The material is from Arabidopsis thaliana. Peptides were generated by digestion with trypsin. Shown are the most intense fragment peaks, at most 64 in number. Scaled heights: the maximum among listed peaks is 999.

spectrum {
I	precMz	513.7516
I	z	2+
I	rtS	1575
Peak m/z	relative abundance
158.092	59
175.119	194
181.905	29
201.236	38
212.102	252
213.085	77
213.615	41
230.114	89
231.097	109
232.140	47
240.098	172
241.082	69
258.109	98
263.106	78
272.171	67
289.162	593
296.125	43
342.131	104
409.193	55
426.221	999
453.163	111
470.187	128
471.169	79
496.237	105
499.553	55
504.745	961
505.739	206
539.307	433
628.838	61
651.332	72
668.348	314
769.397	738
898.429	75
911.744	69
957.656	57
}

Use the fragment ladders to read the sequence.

The 2+ precursor at m/z 513.7516 corresponds to a neutral mass of 1025.489 Da.

y fragments, read from the C-terminus, starting with one water and one proton (19.018):
y1 175.119: +156.101 = R
y2 232.140: +57.021 = G
y3 289.162: +57.022 = G
y4 426.221: +137.059 = H
y5 539.307: +113.086 = L/I
y6 668.348: +129.041 = E
y7 769.397: +101.049 = T
From the end of the y ladder to the whole peptide (MH+): 257.10 = a gap that could be A + W, or E + Q

What the steps support is (257.10 Da)TELHGGR; they leave the rest open. I and L are not distinguished.

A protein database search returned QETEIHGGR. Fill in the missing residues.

257.10: QE, 257.101 by calculation
The peptide's calculated mass is 1025.489 Da.

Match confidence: 0.99
Explained peaks: y1-NH3 at 158.092; y1 at 175.119; internal ET-H2O at 213.085; y4++ at 213.615; a2 at 230.114; internal ET at 231.097; y2 at 232.140; b2-H2O at 240.098; b2-NH3 at 241.082; b2 at 258.109; y3 at 289.162; b3-NH3 at 342.131; y4-NH3 at 409.193; y4 at 426.221; b4-H2O at 470.187; b4-NH3 at 471.169; precursor-H2O++ at 504.745; y5 at 539.307; y6 at 668.348; y7 at 769.397